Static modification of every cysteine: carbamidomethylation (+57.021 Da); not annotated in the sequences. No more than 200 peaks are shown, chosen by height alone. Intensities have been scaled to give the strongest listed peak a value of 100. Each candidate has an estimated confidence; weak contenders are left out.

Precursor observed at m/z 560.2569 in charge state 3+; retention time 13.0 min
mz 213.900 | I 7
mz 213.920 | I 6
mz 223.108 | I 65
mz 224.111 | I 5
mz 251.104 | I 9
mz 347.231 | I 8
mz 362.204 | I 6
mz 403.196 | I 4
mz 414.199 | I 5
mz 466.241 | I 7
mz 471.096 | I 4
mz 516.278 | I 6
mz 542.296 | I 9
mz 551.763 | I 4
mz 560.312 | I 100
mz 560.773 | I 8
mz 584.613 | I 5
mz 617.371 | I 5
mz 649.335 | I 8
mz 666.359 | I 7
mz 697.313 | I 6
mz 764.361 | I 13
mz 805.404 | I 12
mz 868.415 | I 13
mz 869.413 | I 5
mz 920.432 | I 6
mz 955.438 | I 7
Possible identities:
1. SYEQHNGVDGNMK[+72.0211]K (40%)
Observed mass: 1677.749 Da
Peak annotations: 223.108 (a2) | 764.361 (y6) | 251.104 (b2) | 649.335 (y5) | 347.231 (y2) | 224.111 (a2 13C)

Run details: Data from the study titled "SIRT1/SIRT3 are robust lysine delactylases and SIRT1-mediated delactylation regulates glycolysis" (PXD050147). Source organism: Homo sapiens. Recorded for this sample: strain: HepG2; material: cells; health: hepatoblastoma; genotype: SIRT1 knockout; extract: lysine lactylation peptide enrichment (pan anti-Kla). Enzymatic digestion was performed using trypsin. Instrument: Q Exactive HF (fragmentation by HCD).